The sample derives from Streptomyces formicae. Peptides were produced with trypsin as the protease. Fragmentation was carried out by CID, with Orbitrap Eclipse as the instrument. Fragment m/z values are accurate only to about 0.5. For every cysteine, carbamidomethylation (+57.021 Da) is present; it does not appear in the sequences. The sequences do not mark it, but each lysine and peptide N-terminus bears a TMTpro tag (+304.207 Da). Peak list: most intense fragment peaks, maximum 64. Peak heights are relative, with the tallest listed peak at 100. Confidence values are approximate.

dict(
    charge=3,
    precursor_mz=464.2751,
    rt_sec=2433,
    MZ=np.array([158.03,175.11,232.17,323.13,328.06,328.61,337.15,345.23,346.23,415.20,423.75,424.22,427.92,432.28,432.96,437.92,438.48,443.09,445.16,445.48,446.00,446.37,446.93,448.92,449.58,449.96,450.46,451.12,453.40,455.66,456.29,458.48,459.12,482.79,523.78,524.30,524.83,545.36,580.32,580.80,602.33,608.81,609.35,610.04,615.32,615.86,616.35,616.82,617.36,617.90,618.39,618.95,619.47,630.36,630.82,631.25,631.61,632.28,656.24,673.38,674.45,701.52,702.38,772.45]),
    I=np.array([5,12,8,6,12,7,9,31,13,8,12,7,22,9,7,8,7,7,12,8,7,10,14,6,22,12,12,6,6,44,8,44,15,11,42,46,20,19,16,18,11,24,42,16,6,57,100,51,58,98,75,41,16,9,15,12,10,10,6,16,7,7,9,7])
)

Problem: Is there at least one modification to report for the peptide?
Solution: No modification to report.

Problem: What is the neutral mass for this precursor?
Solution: The expression (m/z − 1.00728) × 3 evaluates to 1389.803 Da.

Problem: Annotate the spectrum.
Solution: 524.30 b7++, 458.48 precursor-H2O+++, 609.35 b9++, 345.23 y3+, 545.36 y5+, 580.32 b8++, 673.38 y6+, 175.11 y1+, 423.75 b5++, 602.33 b3-NH3+, 337.15 y6++, 415.20 y8++, 456.29 y4-H2O+, 232.17 y2+, 674.45 y6+ M+1, 701.52 b4-NH3+, 772.45 y7+, 158.03 y1-NH3+

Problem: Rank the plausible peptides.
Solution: RTGVQAEIGR, 0.99

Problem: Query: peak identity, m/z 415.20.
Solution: The peak at m/z 415.20 belongs to y8++, i.e. the last 8 residues (GVQAEIGR), charge 2+.

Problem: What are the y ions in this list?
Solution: y1, y2, y3, y5, y6, y7 and y8.

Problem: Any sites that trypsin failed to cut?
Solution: The count is 1, after R1.

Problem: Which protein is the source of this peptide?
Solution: Regulatory protein, LuxR:Response regulator receiver (KY5_4882, A0A291QDL5), residues 37 to 46.